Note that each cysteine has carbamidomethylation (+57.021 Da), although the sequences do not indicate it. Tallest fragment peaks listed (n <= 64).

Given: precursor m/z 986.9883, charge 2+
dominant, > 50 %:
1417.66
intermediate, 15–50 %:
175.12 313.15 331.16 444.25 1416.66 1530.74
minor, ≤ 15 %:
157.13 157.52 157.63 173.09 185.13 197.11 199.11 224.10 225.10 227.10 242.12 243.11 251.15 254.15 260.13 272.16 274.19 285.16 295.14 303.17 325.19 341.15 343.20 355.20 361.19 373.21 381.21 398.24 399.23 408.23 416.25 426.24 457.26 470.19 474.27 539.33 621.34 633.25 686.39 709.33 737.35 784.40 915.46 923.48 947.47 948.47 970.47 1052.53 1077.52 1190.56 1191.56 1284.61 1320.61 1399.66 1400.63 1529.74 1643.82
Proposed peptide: ATSAIIPENEYYFIADR
Estimated probability: 0.99
Theoretical neutral mass: 1971.9578 Da | Matched intensity: 47% | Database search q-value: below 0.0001 | Precursor neutral mass: 1971.962 Da | Stretches of unproven order: A1-T2, P7-E8, N9-E10, A15-D16
Ion assignments:
b2 173.09
y1 175.12
b3-18 242.12
SAI-18 internal 254.15
b3 260.13
SAI internal 272.16
a4 303.17
b4-18 313.15
b4 331.16
PEN internal 341.15
y3 361.19
TSAI internal 373.21
a5 416.25
b5-18 426.24
b5 444.25
PENE internal 470.19
y4 474.27
b6-18 539.33
y5 621.34
PENEY internal 633.25
y6 784.40
y7 947.47
y7 isotope 948.47
y9 1190.56
y11 1416.66
y12 1529.74

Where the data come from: The sample was obtained from Bombyx mori. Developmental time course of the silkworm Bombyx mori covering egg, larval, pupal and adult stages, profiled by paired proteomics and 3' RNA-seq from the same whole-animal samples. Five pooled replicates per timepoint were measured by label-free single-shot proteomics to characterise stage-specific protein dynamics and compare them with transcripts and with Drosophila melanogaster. Sample conditions: material: whole animal; time: egg, freshly laid (white); stage: egg. For digestion, trypsin was used. The instrument in this experiment was Orbitrap Exploris 480; ions were fragmented by HCD.